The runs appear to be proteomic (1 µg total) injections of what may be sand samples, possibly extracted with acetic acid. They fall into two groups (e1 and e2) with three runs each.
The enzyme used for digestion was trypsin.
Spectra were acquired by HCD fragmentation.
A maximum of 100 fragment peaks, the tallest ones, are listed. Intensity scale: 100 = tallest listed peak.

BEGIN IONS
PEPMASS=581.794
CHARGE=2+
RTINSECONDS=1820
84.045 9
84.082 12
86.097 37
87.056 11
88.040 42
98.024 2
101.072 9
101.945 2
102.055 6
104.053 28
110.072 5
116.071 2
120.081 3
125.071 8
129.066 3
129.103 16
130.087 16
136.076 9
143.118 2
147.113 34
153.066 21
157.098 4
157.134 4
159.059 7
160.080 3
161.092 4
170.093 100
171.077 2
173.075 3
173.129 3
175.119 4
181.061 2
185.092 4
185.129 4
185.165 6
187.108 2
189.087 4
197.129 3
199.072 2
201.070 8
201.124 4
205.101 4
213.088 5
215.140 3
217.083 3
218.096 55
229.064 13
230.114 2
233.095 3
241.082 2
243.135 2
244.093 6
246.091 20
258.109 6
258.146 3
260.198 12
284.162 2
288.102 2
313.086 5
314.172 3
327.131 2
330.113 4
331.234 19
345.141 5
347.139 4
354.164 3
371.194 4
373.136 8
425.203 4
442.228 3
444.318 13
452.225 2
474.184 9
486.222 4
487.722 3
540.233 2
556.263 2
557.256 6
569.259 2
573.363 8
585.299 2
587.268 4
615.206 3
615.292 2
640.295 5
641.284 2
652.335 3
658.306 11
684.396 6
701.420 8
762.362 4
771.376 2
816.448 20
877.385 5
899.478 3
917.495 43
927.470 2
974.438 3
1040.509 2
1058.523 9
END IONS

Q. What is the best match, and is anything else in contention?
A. NMTDQELAIK
Match confidence: near certain

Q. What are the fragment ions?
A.
imm E-H2O	84.045
imm K-NH3	84.082
imm L/I	86.097
a1	87.056
imm D	88.040
imm Q	101.072
imm E	102.055
imm M	104.053
y1-H2O	129.103
y1-NH3	130.087
y1	147.113
internal-LA-CO	157.134
internal-LA	185.129
internal-TD-CO	189.087
internal-TD-H2O	199.072
internal-MT-CO	205.101
internal-EL-CO	215.140
internal-TD	217.083
a2	218.096
b2-NH3	229.064
internal-QE-CO	230.114
internal-MT	233.095
internal-EL	243.135
internal-DQ	244.093
b2	246.091
internal-QE	258.109
y2	260.198
internal-ELA	314.172
internal-TDQ-H2O	327.131
b3-NH3	330.113
y3	331.234
internal-TDQ	345.141
b3	347.139
internal-QEL	371.194
internal-DQE	373.136
internal-QELA	442.228
y4	444.318
internal-TDQE	474.184
internal-DQEL	486.222
y5	573.363
y6-NH3	684.396
y6	701.420
y7	816.448
y8-H2O	899.478
y8	917.495

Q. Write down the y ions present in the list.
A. y1, y2, y3, y4, y5, y6, y7 and y8.

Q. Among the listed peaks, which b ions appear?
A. b2 and b3.

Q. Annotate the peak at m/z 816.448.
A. The signal at m/z 816.448 corresponds to y7, namely the last 7 residues (DQELAIK), charge 1+.